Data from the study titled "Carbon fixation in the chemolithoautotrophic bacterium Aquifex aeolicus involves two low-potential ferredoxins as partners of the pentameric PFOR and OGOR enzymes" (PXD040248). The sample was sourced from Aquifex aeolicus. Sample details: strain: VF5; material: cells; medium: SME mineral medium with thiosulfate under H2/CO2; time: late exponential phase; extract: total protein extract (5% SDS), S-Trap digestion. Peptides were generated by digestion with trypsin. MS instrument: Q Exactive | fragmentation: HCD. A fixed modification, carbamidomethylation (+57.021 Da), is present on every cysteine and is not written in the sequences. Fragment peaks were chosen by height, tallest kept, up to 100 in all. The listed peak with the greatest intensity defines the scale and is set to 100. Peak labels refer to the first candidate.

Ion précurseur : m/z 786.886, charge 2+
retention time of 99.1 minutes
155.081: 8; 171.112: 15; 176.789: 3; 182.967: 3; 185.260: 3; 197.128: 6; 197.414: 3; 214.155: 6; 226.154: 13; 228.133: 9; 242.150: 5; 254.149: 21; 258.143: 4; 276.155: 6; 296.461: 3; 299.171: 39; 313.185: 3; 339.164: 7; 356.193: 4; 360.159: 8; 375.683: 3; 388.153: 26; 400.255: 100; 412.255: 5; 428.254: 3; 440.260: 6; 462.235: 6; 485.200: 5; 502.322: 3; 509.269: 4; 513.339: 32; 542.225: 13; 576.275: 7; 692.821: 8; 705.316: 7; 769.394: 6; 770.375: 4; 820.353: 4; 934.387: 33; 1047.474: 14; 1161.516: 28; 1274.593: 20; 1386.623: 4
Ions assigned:
- 299.171: b3
- 934.387: y7
- 1161.516: y9
- 1274.593: y10
- 171.112: b2
- 1047.474: y8
- 692.821: y11-H2O^2
- 705.316: y5
- 576.275: y4
- 276.155: y2
- 462.235: y3
- 412.255: b4
- 356.193: internal-QLN
- 509.269: b5-NH3
- 258.143: y2-H2O
- 820.353: y6
Top hit: AVQLNINDENWEK (secure, 99%)
Theoretical neutral mass: 1571.7580 Da | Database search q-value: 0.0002 | Protein's organism: Aquifex aeolicus | Residues whose order the peaks leave open: A1-V2, E12-K13